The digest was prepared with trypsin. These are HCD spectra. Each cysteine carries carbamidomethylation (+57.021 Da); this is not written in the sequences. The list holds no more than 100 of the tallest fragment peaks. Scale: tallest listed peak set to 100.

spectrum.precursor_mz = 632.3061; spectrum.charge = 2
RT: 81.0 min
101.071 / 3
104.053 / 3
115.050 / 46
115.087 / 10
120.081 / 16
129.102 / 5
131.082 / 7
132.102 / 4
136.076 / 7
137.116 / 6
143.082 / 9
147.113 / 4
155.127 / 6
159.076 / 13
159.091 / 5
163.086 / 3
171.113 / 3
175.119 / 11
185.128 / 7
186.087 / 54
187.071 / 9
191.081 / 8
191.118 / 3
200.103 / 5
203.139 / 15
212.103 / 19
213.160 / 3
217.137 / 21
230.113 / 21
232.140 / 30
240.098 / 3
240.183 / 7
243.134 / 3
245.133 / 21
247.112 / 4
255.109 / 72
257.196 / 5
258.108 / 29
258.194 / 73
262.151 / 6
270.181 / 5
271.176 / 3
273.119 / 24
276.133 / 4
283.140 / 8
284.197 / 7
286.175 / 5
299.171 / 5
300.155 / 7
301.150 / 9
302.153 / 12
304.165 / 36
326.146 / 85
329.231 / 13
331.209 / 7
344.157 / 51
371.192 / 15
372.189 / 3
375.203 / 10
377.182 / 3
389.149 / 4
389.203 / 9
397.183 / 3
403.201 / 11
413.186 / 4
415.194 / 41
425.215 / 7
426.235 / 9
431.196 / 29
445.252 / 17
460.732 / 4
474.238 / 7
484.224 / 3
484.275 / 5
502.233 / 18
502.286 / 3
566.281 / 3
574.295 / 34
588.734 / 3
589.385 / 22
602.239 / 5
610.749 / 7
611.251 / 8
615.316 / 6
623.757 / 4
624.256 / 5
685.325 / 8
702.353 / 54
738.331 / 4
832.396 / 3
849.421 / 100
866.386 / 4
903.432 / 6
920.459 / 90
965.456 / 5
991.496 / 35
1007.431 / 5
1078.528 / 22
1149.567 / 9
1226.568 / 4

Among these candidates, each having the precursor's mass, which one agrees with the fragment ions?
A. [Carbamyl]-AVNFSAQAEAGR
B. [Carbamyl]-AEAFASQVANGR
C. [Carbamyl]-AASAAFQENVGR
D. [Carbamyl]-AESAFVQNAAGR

[Carbamyl]-AASAAFQENVGR, choice C. Matched b and y fragment ions: 6 for A, 4 for B, 18 for C and 4 for D.

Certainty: high
Fragment assignments: 101.071 Imm-Q, 115.050 b1, 115.087 AA-CO internal, 120.081 Imm-F, 131.082 AS-CO internal, 143.082 AA internal, 159.076 AS internal, 175.119 y1, 186.087 b2, 212.103 ASA-H2O internal, 230.113 ASA internal, 232.140 y2, 240.098 QE-H2O internal, 255.109 b3-H2O, 258.108 QE internal, 273.119 b3, 276.133 FQ internal, 301.150 ASAA internal, 326.146 b4-H2O, 331.209 y3, 344.157 b4, 377.182 SAAF internal, 397.183 b5-H2O, 415.194 b5, 425.215 y7++, 445.252 y4, 460.732 y8++, 566.281 y11-H2O++, 574.295 y5, 685.325 y6-NH3, 702.353 y6, 832.396 y7-NH3, 849.421 y7, 903.432 y8-NH3, 920.459 y8, 991.496 y9, 1078.528 y10, 1149.567 y11